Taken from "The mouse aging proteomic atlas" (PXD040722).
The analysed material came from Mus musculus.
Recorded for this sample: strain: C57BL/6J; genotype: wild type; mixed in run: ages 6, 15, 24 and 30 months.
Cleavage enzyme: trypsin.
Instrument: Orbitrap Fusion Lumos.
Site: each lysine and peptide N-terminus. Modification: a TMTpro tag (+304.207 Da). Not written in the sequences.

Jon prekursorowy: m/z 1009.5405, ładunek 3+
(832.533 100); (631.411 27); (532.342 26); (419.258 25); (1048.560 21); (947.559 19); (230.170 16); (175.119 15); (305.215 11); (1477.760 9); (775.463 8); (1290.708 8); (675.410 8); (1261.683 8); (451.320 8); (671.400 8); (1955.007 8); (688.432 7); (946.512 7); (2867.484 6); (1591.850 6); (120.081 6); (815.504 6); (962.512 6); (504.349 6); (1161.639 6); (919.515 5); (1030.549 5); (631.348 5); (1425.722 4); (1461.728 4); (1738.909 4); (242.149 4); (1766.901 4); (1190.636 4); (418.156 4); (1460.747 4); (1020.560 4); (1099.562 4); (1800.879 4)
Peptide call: NLVGSGSEIQFLSEAQDDPQKR (prob. 99%)
Molecular formula: C118[13C]14H214N32[15N]4O44
Precursor mass error: +1.0 ppm
Explained intensity: 76%
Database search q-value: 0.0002
Protein match: UDP-glucuronic acid decarboxylase 1 (Uxs1, Q91XL3)
Order taken from the database: G6-S7, Q10-L12, S13-E14, Q16-D17, P19-K21
Assigned peaks: immonium F (120.081); y1 (175.119); internal-IQ (242.149); intact tag (305.215); b1 (419.258); a2 (504.349); b2 (532.342); y8++ (631.348); b3 (631.411); b4-NH3 (671.400); b4 (688.432); b5 (775.463); y4-NH3 (815.504); y4 (832.533); b7 (919.515); y5 (947.559); a8 (1020.560); b8-H2O (1030.549); b8 (1048.560); b9 (1161.639); y7 (1190.636); y8 (1261.683); y10 (1477.760)